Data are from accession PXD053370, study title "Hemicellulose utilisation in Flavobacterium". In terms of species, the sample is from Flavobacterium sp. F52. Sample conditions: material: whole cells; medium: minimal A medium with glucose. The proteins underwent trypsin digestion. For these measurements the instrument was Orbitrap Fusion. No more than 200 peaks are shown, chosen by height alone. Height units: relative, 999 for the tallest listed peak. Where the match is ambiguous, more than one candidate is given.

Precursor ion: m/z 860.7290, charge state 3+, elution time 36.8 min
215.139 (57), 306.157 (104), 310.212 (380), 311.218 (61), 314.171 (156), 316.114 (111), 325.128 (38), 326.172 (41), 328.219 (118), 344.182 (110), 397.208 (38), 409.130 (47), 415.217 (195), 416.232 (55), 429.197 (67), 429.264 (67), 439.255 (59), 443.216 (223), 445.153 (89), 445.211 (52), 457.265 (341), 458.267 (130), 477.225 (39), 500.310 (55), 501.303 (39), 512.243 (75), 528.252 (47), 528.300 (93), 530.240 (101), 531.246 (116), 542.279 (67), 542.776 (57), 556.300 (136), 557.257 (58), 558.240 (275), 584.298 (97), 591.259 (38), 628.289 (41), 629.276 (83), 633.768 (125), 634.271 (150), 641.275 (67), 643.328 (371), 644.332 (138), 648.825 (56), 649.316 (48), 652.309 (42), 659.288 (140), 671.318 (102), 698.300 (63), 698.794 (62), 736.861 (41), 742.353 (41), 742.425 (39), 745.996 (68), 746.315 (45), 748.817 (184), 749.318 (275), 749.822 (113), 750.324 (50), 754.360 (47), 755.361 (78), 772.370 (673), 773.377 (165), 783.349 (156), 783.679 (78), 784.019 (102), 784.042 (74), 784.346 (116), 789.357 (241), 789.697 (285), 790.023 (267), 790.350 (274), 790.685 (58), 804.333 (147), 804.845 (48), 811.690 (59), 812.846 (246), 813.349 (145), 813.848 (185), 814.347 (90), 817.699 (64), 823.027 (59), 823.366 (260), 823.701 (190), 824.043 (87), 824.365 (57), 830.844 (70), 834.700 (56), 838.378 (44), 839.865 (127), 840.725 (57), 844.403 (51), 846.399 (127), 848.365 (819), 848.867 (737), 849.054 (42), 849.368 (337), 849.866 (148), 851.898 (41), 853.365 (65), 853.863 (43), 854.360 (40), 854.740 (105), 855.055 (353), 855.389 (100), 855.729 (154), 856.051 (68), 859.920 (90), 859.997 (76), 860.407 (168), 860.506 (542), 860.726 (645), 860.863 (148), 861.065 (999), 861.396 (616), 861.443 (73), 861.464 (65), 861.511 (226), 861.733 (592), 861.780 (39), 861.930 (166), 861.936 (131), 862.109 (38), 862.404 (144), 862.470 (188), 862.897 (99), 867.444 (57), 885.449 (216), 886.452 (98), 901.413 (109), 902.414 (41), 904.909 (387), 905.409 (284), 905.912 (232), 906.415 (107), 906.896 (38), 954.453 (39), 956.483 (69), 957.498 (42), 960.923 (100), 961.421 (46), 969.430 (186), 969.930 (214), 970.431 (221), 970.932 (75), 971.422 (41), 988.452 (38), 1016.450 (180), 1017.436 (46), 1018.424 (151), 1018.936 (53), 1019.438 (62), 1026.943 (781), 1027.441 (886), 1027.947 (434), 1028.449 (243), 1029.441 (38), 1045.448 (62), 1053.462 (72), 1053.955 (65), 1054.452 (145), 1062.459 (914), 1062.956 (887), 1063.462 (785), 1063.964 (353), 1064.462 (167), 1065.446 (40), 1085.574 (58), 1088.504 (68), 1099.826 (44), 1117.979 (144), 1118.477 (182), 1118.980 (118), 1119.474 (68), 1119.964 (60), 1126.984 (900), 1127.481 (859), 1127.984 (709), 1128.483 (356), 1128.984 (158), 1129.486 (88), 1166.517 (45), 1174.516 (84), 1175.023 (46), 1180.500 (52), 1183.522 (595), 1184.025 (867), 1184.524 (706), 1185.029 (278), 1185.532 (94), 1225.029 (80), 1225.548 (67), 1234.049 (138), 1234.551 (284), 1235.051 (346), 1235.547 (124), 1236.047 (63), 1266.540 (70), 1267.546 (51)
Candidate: ITLEADEIAQTESYDEESLHMR
How sure: confident, 99%
Elemental formula: C108H170N28O43S
Monoisotopic mass: 2579.1697 Da
Precursor error: -1.8 ppm
Explained intensity: 73%
Order not shown by the fragments: S13-Y14, E16-S18, M21-R22
Fragment matches: y2 (306.16) | y3 (443.22) | y4 (556.30) | y7 (901.41) | y8 (1016.45) | y10 (1266.54) | y10²⁺ (633.77) | y11²⁺ (698.30) | y12²⁺ (748.82) | y13²⁺ (812.85) | y14²⁺ (848.37) | y15²⁺ (904.91) | y16²⁺ (969.43) | y17²⁺ (1026.94) | y18²⁺ (1062.46) | y19²⁺ (1126.98) | y20²⁺ (1183.52) | y21²⁺ (1234.05) | y21³⁺ (823.03) | b2 (215.14) | b3 (328.22) | b4 (457.27) | b5 (528.30) | b6 (643.33) | b7 (772.37) | b8 (885.45) | b9 (956.48) | y13-NH3²⁺ (804.33) | y14-NH3²⁺ (839.87) | y16-NH3²⁺ (960.92) | y17-NH3²⁺ (1018.42) | y18-H2O²⁺ (1053.46) | y19-H2O²⁺ (1117.98) | y20-H2O²⁺ (1174.52) | y21-H2O²⁺ (1225.03) | y21-NH3²⁺ (1225.55) | b3-H2O (310.21) | b4-H2O (439.26) | b7-H2O (754.36) | b8-H2O (867.44) | a5 (500.31) | parent-NH3³⁺ (855.06) | parent³⁺ (860.73) | internal LEA (314.17) | internal EAD (316.11) | internal TLE-H2O (326.17) | internal TLE (344.18) | internal TLEA (415.22) | internal LEAD (429.20) | internal EADE (445.15) | b3-H2O isotope (311.22) | b4 isotope (458.27) | y10²⁺ isotope (634.27) | b6 isotope (644.33) | y12²⁺ isotope (749.32) | y12²⁺ 2nd isotope (749.82) | y12²⁺ 3rd isotope (750.32) | b7 isotope (773.38) | y13²⁺ isotope (813.35) | y13²⁺ 2nd isotope (813.85) | y13²⁺ 3rd isotope (814.35) | y14²⁺ isotope (848.87) | y14²⁺ 2nd isotope (849.37) | y14²⁺ 3rd isotope (849.87) | parent-NH3³⁺ isotope (855.39) | parent-NH3³⁺ 2nd isotope (855.73) | parent³⁺ isotope (861.07) | parent³⁺ 2nd isotope (861.40) | b8 isotope (886.45) | y7 isotope (902.41) | y15²⁺ isotope (905.41) | y15²⁺ 2nd isotope (905.91) | y15²⁺ 3rd isotope (906.42) | y16-NH3²⁺ isotope (961.42) | y16²⁺ isotope (969.93) | y16²⁺ 2nd isotope (970.43) | y16²⁺ 3rd isotope (970.93) | y17²⁺ isotope (1027.44) | y17²⁺ 2nd isotope (1027.95) | y17²⁺ 3rd isotope (1028.45) | y18-H2O²⁺ isotope (1053.96) | y18-H2O²⁺ 2nd isotope (1054.45) | y18²⁺ isotope (1062.96) | y18²⁺ 2nd isotope (1063.46) | y18²⁺ 3rd isotope (1063.96) | y19-H2O²⁺ isotope (1118.48) | y19-H2O²⁺ 2nd isotope (1118.98) | y19-H2O²⁺ 3rd isotope (1119.47) | y19²⁺ isotope (1127.48) | y19²⁺ 2nd isotope (1127.98) | y19²⁺ 3rd isotope (1128.48) | y20-H2O²⁺ isotope (1175.02) | y20²⁺ isotope (1184.03) | y20²⁺ 2nd isotope (1184.52) | y20²⁺ 3rd isotope (1185.03) | y21²⁺ isotope (1234.55) | y21²⁺ 2nd isotope (1235.05) | y21²⁺ 3rd isotope (1235.55) | y10 isotope (1267.55)